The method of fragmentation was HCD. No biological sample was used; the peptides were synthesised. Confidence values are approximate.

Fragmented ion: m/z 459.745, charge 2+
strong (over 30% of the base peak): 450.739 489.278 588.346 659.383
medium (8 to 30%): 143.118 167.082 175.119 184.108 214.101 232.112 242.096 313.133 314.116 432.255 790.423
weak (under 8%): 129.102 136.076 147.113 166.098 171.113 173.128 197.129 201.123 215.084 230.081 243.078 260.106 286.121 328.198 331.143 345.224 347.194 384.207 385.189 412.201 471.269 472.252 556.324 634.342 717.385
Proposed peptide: QMAVGSGLR
Chance of being right: 0.99
Not ruled out: none in contention
Modified residues: none
Molecular formula: C37H67N13O12S
Calculated mass: 917.4753 Da
Explained intensity: 77%
Cleavages seen: 7 of 8
Observed mass: 917.475 Da
Order taken from the database: G7-L8
What each peak is:
175.119  y1
345.224  y3
432.255  y4
489.278  y5
588.346  y6
659.383  y7
790.423  y8
260.106  b2
331.143  b3
328.198  y3-NH3
471.269  y5-H2O
472.252  y5-NH3
242.096  b2-H2O
243.078  b2-NH3
313.133  b3-H2O
314.116  b3-NH3
412.201  b4-H2O
232.112  a2
450.739  precursor-H2O 2+
143.118  int(AV-CO)
171.113  int(AV)